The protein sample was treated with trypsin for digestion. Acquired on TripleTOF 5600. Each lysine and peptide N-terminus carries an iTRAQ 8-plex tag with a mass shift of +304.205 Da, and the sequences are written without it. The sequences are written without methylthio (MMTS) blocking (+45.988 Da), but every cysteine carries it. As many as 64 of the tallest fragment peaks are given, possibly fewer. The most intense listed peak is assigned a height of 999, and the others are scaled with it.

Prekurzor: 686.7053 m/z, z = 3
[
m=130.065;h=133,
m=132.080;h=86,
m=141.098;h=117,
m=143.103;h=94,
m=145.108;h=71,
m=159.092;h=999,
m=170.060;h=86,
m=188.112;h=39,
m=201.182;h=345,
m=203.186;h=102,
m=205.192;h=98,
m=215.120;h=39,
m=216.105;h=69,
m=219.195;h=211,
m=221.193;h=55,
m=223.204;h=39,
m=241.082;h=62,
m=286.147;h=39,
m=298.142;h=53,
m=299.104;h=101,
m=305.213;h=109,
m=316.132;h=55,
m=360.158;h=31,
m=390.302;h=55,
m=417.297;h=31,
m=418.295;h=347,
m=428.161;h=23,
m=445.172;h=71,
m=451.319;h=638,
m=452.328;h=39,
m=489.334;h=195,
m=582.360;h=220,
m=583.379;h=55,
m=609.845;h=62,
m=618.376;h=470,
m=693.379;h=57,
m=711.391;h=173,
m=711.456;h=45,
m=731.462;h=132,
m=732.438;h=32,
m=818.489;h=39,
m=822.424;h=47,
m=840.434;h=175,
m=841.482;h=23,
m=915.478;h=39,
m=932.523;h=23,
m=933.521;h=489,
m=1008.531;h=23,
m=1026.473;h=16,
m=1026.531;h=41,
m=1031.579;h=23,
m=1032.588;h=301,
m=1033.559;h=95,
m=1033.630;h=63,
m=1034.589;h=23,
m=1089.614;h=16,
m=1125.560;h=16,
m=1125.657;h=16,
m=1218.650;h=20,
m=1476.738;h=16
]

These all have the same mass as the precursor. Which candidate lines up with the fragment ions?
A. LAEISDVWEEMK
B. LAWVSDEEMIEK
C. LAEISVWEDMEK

A, which is LAEISDVWEEMK.

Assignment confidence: 0.99
Annotated peaks: 451.319 is y(1), 582.360 is y(2), 711.391 is y(3), 840.434 is y(4), 1026.531 is y(5), 418.295 is b(1), 489.334 is b(2), 618.376 is b(3), 731.462 is b(4), 818.489 is b(5), 933.521 is b(6), 1032.588 is b(7), 1218.650 is b(8), 1476.738 is b(10), 693.379 is y(3)-H2O, 822.424 is y(4)-H2O, 1008.531 is y(5)-H2O, 390.302 is a(1), 316.132 is int(WE), 445.172 is int(WEE), 159.092 is immonium W, 305.213 is intact tag